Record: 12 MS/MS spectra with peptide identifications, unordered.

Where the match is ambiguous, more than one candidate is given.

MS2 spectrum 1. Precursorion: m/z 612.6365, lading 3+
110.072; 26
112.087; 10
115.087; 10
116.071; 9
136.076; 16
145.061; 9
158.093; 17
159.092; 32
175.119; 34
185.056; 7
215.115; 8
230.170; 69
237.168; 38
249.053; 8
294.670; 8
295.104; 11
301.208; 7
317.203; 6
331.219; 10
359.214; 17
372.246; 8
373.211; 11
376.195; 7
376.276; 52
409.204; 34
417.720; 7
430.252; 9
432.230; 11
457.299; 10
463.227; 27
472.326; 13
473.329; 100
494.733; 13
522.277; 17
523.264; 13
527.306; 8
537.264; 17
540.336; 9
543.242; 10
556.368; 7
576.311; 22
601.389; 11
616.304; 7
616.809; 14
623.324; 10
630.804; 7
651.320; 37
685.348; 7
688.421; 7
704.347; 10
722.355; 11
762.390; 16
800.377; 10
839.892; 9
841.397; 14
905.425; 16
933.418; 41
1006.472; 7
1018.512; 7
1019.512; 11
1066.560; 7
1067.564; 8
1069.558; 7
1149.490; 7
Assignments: 175.119 y1 +R; 376.195 y4 +GSG; 463.227 y5 +S; 576.311 y6 +I; 762.390 y7 +W; 1018.512 y9 +QQ; 317.203 b1 +[TMT6plex]-S; 432.230 b2 +D; 294.670 b3++ +R; 409.204 b5++ +ND; 537.264 b7++ +QQ; 158.093 y1-NH3; 215.115 y2-NH3; 685.348 b4-NH3; 800.377 b5-NH3; 112.087 immonium R-NH3; 159.092 immonium W; 230.170 whole tag; 1019.512 y9 iso1
Proposed peptide: [TMT6plex]-SDRNDQQWISGSGR isolated at M+1
Probability: 99%
Observed mass: 1834.888 Da (M+1 peak)

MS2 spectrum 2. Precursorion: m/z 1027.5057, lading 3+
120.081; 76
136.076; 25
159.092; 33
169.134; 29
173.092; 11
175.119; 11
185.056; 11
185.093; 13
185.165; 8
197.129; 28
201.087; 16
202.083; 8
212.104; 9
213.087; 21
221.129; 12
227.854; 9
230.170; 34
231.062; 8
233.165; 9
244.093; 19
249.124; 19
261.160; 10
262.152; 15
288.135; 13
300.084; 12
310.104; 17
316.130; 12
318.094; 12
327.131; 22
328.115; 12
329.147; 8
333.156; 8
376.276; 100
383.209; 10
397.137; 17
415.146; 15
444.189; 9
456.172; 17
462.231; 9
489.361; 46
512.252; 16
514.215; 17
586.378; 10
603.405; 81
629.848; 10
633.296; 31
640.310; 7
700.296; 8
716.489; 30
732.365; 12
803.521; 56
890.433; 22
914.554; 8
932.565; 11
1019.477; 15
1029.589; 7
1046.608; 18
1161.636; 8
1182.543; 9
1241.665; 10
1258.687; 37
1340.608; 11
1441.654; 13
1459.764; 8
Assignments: 376.276 y1 +K[TMT6plex]; 489.361 y2 +I; 603.405 y3 +N; 716.489 y4 +L; 803.521 y5 +S; 932.565 y6 +E; 1046.608 y7 +N; 1161.636 y8 +D; 1258.687 y9 +P; 629.848 y9++; 1459.764 y11 +SN; 231.062 b2 +DD; 318.094 b3 +S; 415.146 b4 +P; 514.215 b5 +V; 700.296 b6 +W; 586.378 y3-NH3; 914.554 y6-H2O; 1029.589 y7-NH3; 1241.665 y9-NH3; 300.084 b3-H2O; 397.137 b4-H2O; 169.134 PV-CO internal; 185.093 SP internal; 197.129 PV internal; 202.083 SN internal; 212.104 NP internal; 213.087 PD internal; 221.129 FT-CO internal; 233.165 FL-CO internal; 244.093 NE internal; 249.124 FT internal; 261.160 FL internal; 288.135 WE-CO internal; 316.130 WE internal; 327.131 NPD internal; 333.156 QGF internal; 383.209 PVW internal; 444.189 WEQ internal; 456.172 PDNE internal; 512.252 PVWE internal; 640.310 PVWEQ internal; 120.081 immonium F; 159.092 immonium W; 230.170 whole tag
Proposed peptide: DDSPVWEQGFTFLVSNPDNESLNIK[TMT6plex]
Probability: 99%
Observed mass: 3079.495 Da

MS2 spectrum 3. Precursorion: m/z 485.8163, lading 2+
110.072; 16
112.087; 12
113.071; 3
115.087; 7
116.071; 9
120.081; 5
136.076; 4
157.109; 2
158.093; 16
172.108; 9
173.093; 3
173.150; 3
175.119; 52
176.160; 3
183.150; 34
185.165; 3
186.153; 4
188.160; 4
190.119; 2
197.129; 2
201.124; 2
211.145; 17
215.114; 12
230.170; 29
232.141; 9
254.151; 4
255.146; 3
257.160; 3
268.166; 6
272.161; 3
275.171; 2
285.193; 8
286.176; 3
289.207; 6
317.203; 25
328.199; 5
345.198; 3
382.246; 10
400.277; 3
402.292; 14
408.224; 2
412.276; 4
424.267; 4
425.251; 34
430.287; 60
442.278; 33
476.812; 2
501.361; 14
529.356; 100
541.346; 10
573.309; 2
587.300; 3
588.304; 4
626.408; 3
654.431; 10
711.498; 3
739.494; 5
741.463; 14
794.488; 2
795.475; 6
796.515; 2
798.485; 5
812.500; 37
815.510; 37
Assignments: 175.119 y1 +R; 232.141 y2 +G; 442.278 y4 +PI; 541.346 y5 +V; 654.431 y6 +L; 317.203 b1 +[TMT6plex]-S; 430.287 b2 +L; 529.356 b3 +V; 626.408 b4 +P; 739.494 b5 +I; 796.515 b6 +G; 157.109 y1-H2O; 158.093 y1-NH3; 215.114 y2-NH3; 328.199 y3-NH3; 424.267 y4-H2O; 425.251 y4-NH3; 412.276 b2-H2O; 289.207 a1; 402.292 a2; 501.361 a3; 711.498 a5; 476.812 precursor-H2O++; 183.150 PI-CO internal; 197.129 VP internal; 211.145 PI internal; 268.166 PIG internal; 112.087 immonium R-NH3; 230.170 whole tag
Proposed peptide: [TMT6plex]-SLVPIGR
Probability: 99%
Observed mass: 969.618 Da | Specificity: one end was not made by the enzyme

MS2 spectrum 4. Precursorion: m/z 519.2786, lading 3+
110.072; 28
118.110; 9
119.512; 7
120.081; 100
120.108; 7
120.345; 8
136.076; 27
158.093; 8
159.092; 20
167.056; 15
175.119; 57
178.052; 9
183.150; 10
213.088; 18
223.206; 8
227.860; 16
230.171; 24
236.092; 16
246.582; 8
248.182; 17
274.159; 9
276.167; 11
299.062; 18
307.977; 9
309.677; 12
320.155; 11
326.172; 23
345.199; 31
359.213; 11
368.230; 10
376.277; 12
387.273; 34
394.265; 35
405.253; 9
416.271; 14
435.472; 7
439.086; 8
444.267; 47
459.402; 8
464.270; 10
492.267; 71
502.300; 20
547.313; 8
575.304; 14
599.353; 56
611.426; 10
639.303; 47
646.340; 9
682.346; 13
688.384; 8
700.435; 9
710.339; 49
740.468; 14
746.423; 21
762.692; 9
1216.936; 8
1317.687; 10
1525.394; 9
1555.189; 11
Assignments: 175.119 y1 +R; 387.273 y3 +LV; 502.300 y4 +D; 599.353 y5 +P; 746.423 y6 +F; 345.199 b1 +[TMT6plex]-D; 492.267 b2 +F; 639.303 b3 +M[Oxidation]; 710.339 b4 +A; 158.093 y1-NH3; 575.304 b3-CH4SO; 646.340 b4-CH4SO; 464.270 a2; 682.346 a4; 213.088 PD internal; 326.172 PDL internal; 120.081 immonium F; 230.171 whole tag
Proposed peptide: [TMT6plex]-DFM[Oxidation]AVFPDLVR isolated at M+1
Probability: 99%
Observed mass: 1554.814 Da (M+1 peak)

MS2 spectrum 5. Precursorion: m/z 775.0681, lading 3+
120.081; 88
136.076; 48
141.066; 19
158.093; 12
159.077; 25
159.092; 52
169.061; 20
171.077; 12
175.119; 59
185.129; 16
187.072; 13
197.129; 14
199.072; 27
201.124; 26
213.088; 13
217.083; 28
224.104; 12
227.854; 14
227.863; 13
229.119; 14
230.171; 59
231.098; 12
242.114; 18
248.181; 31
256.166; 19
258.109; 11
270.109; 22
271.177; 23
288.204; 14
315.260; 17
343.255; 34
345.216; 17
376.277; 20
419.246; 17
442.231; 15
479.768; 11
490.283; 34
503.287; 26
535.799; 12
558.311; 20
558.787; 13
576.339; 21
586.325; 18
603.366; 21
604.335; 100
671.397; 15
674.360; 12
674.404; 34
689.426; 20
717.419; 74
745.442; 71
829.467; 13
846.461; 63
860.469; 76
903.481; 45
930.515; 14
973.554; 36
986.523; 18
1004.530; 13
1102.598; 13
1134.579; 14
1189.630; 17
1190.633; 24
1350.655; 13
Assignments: 175.119 y1 +R; 288.204 y2 +I; 419.246 y3 +M; 490.283 y4 +A; 603.366 y5 +L; 674.404 y6 +A; 745.442 y7 +A; 860.469 y8 +D; 973.554 y9 +I; 1102.598 y10 +E; 1189.630 y11 +S; 343.255 b1 +[TMT6plex]-I; 503.287 b2 +C[Carbamidomethyl]; 604.335 b3 +T; 717.419 b4 +I; 846.461 b5 +E; 903.481 b6 +G; 1004.530 b7 +T; 158.093 y1-NH3; 271.177 y2-NH3; 586.325 b3-H2O; 986.523 b7-H2O; 315.260 a1; 576.339 a3; 689.426 a4; 141.066 GT-H2O internal; 159.077 GT internal; 169.061 EG-H2O internal; 185.129 AL internal; 187.072 EG internal; 199.072 ES-H2O internal; 201.124 ID-CO internal; 213.088 TE-H2O internal; 217.083 ES internal; 229.119 ID internal; 231.098 TE internal; 256.166 AAL internal; 258.109 DAA internal; 230.171 whole tag; 1190.633 y11 iso1
Proposed peptide: [TMT6plex]-IC[Carbamidomethyl]TIEGTESEIDAALAMIR isolated at M+1
Probability: 99%
Observed mass: 2322.182 Da (M+1 peak)

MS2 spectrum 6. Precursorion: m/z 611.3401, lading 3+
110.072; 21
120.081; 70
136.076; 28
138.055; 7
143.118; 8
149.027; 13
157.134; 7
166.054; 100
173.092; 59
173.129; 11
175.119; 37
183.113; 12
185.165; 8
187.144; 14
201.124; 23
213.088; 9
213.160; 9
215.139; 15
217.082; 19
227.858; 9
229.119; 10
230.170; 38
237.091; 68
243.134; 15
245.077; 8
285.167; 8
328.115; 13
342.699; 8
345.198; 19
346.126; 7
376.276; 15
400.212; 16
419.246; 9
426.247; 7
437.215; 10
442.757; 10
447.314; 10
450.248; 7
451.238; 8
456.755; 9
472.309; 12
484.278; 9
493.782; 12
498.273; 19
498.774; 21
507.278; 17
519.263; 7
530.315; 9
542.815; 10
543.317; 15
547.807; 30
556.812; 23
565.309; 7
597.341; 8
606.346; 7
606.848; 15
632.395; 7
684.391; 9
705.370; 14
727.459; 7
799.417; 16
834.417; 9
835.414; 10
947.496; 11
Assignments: 166.054 y1 +M[Oxidation]; 237.091 y2 +A; 472.309 b3 +GGK[TMT6plex]; 684.391 b5 +PD; 342.699 b5++; 799.417 b6 +D; 400.212 b6++; 456.755 b7++ +I; 507.278 b8++ +T; 556.812 b9++ +V; 606.346 b10++ +V; 173.092 y2-CH4SO; 498.273 b8-H2O++; 547.807 b9-H2O++; 597.341 b10-H2O++; 328.115 PDD internal; 230.170 whole tag; 498.774 b8-H2O++ iso1
Proposed peptide: GGK[TMT6plex]PDDITVVLATVAM[Oxidation]
Probability: 99%
Observed mass: 1830.998 Da

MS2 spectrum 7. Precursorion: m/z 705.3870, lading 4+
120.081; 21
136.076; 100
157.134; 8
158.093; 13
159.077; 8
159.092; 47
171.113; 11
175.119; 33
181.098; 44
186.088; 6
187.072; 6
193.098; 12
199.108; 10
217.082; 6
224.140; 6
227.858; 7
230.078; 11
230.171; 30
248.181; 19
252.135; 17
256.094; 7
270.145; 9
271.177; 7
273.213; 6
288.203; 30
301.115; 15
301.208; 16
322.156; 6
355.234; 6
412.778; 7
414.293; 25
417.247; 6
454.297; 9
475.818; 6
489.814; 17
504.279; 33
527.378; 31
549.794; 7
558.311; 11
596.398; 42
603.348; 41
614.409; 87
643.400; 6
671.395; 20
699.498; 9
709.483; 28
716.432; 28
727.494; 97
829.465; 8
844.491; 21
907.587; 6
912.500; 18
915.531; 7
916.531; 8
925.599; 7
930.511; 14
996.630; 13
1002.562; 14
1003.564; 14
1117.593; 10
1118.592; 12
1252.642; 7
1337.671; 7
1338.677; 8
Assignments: 175.119 y1 +R; 288.203 y2 +L; 417.247 y3 +E; 504.279 y4 +S; 603.348 y5 +V; 716.432 y6 +L; 844.491 y7 +Q; 915.531 y8 +A; 1002.562 y9 +S; 1117.593 y10 +D; 1337.671 y12 +GY; 301.208 b1 +[TMT6plex]-A; 414.293 b2 +L; 527.378 b3 +L; 614.409 b4 +S; 727.494 b5 +L; 925.599 b7 +PT; 996.630 b8 +A; 158.093 y1-NH3; 271.177 y2-NH3; 596.398 b4-H2O; 709.483 b5-H2O; 907.587 b7-H2O; 273.213 a1; 699.498 a5; 159.077 SA internal; 171.113 PT-CO internal; 181.098 PT-H2O internal; 186.088 NA internal; 187.072 AD internal; 199.108 PT internal; 217.082 SE internal; 230.078 DN internal; 252.135 PTA-H2O internal; 270.145 PTA internal; 301.115 ADN internal; 136.076 immonium Y; 230.171 whole tag; 916.531 y8 iso1; 1003.564 y9 iso1; 1118.592 y10 iso1; 1338.677 y12 iso1
Proposed peptide: [TMT6plex]-ALLSLPTAIADNAGYDSAQLVSELR isolated at M+1
Probability: 99%
Observed mass: 2817.519 Da (M+1 peak)

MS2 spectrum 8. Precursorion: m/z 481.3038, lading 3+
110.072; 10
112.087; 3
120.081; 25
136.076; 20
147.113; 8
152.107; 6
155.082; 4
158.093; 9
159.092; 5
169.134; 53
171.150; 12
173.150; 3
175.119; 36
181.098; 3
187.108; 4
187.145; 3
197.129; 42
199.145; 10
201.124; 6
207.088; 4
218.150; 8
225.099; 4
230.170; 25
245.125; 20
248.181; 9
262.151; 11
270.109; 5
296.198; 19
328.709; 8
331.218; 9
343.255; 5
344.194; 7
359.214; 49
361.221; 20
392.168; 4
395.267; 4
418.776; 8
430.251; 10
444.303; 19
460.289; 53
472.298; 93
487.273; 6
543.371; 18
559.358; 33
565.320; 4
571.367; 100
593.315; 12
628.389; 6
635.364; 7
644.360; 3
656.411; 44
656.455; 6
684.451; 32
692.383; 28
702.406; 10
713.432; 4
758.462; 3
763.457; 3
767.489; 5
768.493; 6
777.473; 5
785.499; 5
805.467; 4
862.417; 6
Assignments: 175.119 y1 +R; 262.151 y2 +S; 361.221 y3 +V; 460.289 y4 +V; 559.358 y5 +V; 656.411 y6 +P; 328.709 y6++; 359.214 b1 +[TMT6plex]-E; 472.298 b2 +L; 571.367 b3 +V; 684.451 b4 +L; 785.499 b5 +T; 158.093 y1-NH3; 245.125 y2-NH3; 344.194 y3-NH3; 767.489 b5-H2O; 331.218 a1; 444.303 a2; 543.371 a3; 656.455 a4; 169.134 PV-CO internal; 171.150 VV-CO internal; 187.108 VS internal; 197.129 PV internal; 199.145 VV internal; 296.198 PVV internal; 395.267 PVVV internal; 112.087 immonium R-NH3; 230.170 whole tag; 768.493 b5-H2O iso1
Proposed peptide: [TMT6plex]-ELVLTPVVVSR isolated at M+1
Probability: 99%
Observed mass: 1440.890 Da (M+1 peak)

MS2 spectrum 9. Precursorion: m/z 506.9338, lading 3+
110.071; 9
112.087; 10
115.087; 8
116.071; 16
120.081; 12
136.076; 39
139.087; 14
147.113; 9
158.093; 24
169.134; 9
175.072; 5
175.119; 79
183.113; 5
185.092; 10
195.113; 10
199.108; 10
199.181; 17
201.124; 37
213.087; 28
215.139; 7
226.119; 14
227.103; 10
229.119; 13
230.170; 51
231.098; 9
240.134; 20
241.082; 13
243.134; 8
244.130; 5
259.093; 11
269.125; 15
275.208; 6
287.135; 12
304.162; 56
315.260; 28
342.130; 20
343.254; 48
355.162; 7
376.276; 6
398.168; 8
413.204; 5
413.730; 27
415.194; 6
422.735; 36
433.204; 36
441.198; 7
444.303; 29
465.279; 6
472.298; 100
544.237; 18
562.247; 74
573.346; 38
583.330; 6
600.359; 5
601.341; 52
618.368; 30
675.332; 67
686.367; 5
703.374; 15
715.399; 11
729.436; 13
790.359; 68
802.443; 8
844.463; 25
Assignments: 175.119 y1 +R; 304.162 y2 +E; 433.204 y3 +E; 562.247 y4 +E; 675.332 y5 +I; 790.359 y6 +D; 243.134 b2 +LE; 729.436 b4 +EK[TMT6plex]; 844.463 b5 +D; 422.735 b5++; 158.093 y1-NH3; 287.135 y2-NH3; 415.194 y3-H2O; 544.237 y4-H2O; 413.730 b5-H2O++; 215.139 a2; 112.087 immonium R-NH3; 230.170 whole tag
Proposed peptide: LEEK[TMT6plex]DIEEER
Probability: 99%
Observed mass: 1517.780 Da

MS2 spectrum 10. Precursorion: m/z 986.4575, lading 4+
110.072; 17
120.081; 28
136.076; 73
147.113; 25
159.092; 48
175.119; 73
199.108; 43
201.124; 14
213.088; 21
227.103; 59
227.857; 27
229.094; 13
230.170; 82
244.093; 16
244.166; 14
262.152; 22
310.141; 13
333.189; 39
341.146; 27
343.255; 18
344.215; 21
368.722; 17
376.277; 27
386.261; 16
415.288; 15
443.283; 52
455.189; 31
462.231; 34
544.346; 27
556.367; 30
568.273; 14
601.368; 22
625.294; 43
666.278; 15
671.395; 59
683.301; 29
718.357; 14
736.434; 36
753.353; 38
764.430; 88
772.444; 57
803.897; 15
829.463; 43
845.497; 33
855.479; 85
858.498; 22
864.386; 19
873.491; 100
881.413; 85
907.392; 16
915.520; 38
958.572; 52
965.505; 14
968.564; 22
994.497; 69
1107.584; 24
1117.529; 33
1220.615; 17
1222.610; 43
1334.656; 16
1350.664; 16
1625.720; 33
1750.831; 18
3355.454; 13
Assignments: 175.119 y1 +R; 262.152 y2 +S; 333.189 y3 +A; 462.231 y4 +E; 625.294 y5 +Y; 753.353 y6 +Q; 881.413 y7 +Q; 994.497 y8 +I; 1107.584 y9 +L; 1222.610 y10 +D; 1350.664 y11 +Q; 1625.720 y13 +DC[Carbamidomethyl]; 544.346 b2 +WK[TMT6plex]; 601.368 b3 +G; 764.430 b4 +Y; 1220.615 b8; 1334.656 b9 +N; 718.357 b10++ +T; 1750.831 b12 +WE; 864.386 y7-NH3; 736.434 a4; 341.146 PEN internal; 455.189 PENN internal; 568.273 PENNL internal; 683.301 PENNLD internal; 136.076 immonium Y; 159.092 immonium W; 230.170 whole tag
Proposed peptide: WK[TMT6plex]GYPETENTWEPENNLDC[Carbamidomethyl]QDLIQQYEASR
Probability: 99%
Observed mass: 3941.801 Da

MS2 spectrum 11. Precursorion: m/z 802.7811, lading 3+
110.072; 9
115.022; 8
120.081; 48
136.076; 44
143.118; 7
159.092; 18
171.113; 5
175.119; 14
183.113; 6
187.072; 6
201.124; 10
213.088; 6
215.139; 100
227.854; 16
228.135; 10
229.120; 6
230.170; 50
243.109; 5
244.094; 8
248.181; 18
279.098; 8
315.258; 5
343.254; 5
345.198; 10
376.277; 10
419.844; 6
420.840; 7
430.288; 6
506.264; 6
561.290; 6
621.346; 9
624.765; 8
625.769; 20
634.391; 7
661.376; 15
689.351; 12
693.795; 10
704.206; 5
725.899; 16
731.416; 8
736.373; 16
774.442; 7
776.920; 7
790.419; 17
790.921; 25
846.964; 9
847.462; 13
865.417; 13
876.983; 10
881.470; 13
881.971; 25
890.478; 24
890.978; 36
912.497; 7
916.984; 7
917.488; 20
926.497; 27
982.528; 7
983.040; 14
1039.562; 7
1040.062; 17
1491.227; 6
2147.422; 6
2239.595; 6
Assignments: 215.139 y2 +PV; 345.198 b1 +[TMT6plex]-D; 621.346 b3 +LY; 736.373 b4 +D; 865.417 b5 +E; 661.376 b7++ +VK[TMT6plex]; 725.899 b8++ +E; 790.419 b9++ +E; 846.964 b10++ +L; 890.478 b11++ +S; 1039.562 b14++ +ALN; 881.470 b11-H2O++; 881.971 b11-NH3++; 916.984 b12-H2O++; 917.488 b12-NH3++; 430.288 a2; 136.076 immonium Y; 230.170 whole tag; 790.921 b9++ iso1; 847.462 b10++ iso1; 890.978 b11++ iso1; 1040.062 b14++ iso1
Proposed peptide: [TMT6plex]-DLYDEVK[TMT6plex]EELSALNIPV isolated at M+1
Probability: 99%
Observed mass: 2405.321 Da (M+1 peak)

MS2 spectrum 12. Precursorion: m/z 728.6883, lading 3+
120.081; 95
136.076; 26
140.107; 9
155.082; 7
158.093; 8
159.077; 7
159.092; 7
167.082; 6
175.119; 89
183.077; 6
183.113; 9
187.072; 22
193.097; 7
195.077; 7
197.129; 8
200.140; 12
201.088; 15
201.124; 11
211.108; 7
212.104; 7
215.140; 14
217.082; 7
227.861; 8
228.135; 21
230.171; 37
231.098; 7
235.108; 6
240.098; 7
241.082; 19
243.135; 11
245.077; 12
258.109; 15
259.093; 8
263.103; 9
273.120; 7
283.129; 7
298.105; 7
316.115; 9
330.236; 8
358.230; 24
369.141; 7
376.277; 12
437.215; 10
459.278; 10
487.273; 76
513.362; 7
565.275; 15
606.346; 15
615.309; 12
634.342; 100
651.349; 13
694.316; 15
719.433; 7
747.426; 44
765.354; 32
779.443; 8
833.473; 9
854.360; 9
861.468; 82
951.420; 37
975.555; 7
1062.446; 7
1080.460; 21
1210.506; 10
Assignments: 175.119 y1 +R; 437.215 y3 +FD; 565.275 y4 +Q; 694.316 y5 +E; 765.354 y6 +A; 951.420 y8 +GE; 1080.460 y9 +E; 358.230 b1 +[TMT6plex]-Q; 487.273 b2 +E; 634.342 b3 +F; 747.426 b4 +I; 861.468 b5 +N; 158.093 y1-NH3; 273.120 y2-NH3; 1062.446 y9-H2O; 330.236 a1; 459.278 a2; 606.346 a3; 719.433 a4; 833.473 a5; 159.077 EG-CO internal; 183.077 EA-H2O internal; 187.072 EG internal; 200.140 IN-CO internal; 201.088 EA internal; 215.140 LE-CO internal; 228.135 IN internal; 231.098 EE-CO internal; 235.108 FD-CO internal; 240.098 EQ-H2O internal; 241.082 EE-H2O internal; 243.135 LE internal; 258.109 EQ internal; 259.093 EE internal; 263.103 FD internal; 298.105 EEG-H2O internal; 316.115 EEG internal; 120.081 immonium F; 230.171 whole tag
Proposed peptide: [TMT6plex]-QEFINLEEGEAEQFDR isolated at M+1
Probability: 99%
Observed mass: 2183.043 Da (M+1 peak)

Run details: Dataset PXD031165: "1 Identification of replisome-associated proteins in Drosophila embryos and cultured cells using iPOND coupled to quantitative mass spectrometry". The sample was obtained from Drosophila melanogaster. Sample details: extract: iPOND streptavidin pull-down of EdU-labelled nascent chromatin; multiplexed conditions: EdU pulse and thymidine chase replicates. The proteins had been digested by trypsin. Fragmentation by HCD.